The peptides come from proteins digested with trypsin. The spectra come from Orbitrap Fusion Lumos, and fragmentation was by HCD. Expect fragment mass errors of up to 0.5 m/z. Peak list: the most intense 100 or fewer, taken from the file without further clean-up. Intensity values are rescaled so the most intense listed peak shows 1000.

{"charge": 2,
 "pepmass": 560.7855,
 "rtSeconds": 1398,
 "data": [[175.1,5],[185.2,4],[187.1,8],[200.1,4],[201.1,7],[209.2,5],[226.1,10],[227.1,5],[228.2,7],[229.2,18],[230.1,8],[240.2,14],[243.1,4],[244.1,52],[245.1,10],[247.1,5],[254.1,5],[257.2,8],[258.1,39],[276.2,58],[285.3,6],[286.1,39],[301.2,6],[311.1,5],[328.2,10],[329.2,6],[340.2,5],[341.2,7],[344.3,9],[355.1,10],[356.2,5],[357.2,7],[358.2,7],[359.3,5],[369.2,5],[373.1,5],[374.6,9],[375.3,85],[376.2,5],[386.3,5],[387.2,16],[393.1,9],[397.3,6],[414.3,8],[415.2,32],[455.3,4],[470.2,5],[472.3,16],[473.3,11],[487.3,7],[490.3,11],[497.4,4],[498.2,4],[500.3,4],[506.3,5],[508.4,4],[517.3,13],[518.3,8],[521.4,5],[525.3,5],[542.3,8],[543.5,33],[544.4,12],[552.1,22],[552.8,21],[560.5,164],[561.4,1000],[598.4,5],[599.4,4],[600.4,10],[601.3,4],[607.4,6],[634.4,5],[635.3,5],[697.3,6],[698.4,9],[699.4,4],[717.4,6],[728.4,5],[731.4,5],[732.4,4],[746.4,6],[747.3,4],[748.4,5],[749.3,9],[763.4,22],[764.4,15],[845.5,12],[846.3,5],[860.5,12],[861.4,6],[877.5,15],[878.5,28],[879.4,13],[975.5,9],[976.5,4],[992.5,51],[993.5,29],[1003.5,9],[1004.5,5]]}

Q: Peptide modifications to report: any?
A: No, there is none to report.

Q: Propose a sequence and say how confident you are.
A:
#1 KNDYINEPK (very strong)

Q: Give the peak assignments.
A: [(244.1, "y2"), (373.1, "y3"), (487.3, "y4"), (600.4, "y5"), (763.4, "y6"), (878.5, "y7"), (992.5, "y8"), (243.1, "b2"), (358.2, "b3"), (521.4, "b4"), (634.4, "b5"), (748.4, "b6"), (877.5, "b7"), (470.2, "y4-17"), (746.4, "y6-17"), (975.5, "y8-17"), (340.2, "b3-18"), (341.2, "b3-17"), (731.4, "b6-17"), (601.3, "y5 iso1"), (879.4, "y7 iso1"), (976.5, "y8-17 iso1"), (993.5, "y8 iso1")]

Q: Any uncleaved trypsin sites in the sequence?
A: The chain stayed uncut after K1, which makes 1.

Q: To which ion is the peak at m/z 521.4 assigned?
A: The peak at m/z 521.4 is b4: the first 4 residues (KNDY), charge 1+.